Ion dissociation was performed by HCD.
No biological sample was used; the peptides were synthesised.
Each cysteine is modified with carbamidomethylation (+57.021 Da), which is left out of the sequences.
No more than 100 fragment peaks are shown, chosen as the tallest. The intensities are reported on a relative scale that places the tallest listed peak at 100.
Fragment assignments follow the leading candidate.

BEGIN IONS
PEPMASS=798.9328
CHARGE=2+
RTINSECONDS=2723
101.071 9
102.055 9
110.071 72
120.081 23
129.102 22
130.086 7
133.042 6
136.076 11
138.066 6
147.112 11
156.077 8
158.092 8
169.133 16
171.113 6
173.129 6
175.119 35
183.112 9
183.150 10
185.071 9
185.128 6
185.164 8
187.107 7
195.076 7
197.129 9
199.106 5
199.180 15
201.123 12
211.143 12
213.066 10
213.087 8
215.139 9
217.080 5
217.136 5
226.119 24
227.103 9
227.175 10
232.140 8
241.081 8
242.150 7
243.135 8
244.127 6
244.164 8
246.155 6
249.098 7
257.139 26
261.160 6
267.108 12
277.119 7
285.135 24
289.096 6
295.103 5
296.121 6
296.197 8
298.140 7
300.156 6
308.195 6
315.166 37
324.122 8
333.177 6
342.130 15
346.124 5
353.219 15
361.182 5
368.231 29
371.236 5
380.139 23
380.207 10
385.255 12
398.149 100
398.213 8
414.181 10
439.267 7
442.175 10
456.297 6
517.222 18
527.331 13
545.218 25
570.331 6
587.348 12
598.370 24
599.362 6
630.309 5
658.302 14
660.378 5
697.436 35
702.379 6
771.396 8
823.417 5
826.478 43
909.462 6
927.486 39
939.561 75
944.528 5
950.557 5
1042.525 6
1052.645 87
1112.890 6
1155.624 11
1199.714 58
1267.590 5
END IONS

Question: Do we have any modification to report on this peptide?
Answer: No, none.

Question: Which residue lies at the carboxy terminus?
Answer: Arginine (R).

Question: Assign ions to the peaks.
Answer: y1 +R (175.119) | y3 +PL (385.255) | y4 +A (456.297) | y5 +A (527.331) | y6 +A (598.370) | y7 +V (697.436) | y8 +E (826.478) | y9 +L (939.561) | y10 +L (1052.645) | y11 +F (1199.714) | b3 +MEH (398.149) | b4 +F (545.218) | b5 +L (658.302) | y1-NH3 (158.092) | y3-NH3 (368.231) | y4-NH3 (439.267) | y12-NH3++ (660.378) | b3-H2O (380.139) | a4 (517.222) | a5 (630.309) | int VA (171.113) | int PL-CO (183.150) | int LL-CO (199.180) | int PL (211.143) | int LE-CO (215.139) | int LL (227.175) | int VAA (242.150) | int LE (243.135) | int EH-H2O (249.098) | int HF-CO (257.139) | int FL (261.160) | int EH (267.108) | int HF (285.135) | int EVA (300.156) | int AAPL (353.219) | imm E (102.055) | imm H (110.071) | imm F (120.081)

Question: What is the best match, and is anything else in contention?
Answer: MEHFLLEVAAAPLR - 99%

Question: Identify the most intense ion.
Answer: Ion b3 is the peak at m/z 398.149: the first 3 residues (MEH), charge 1+.

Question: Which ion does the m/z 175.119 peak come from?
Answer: The peak at m/z 175.119 is the ion y1, which here means the last residue (R), charge 1+.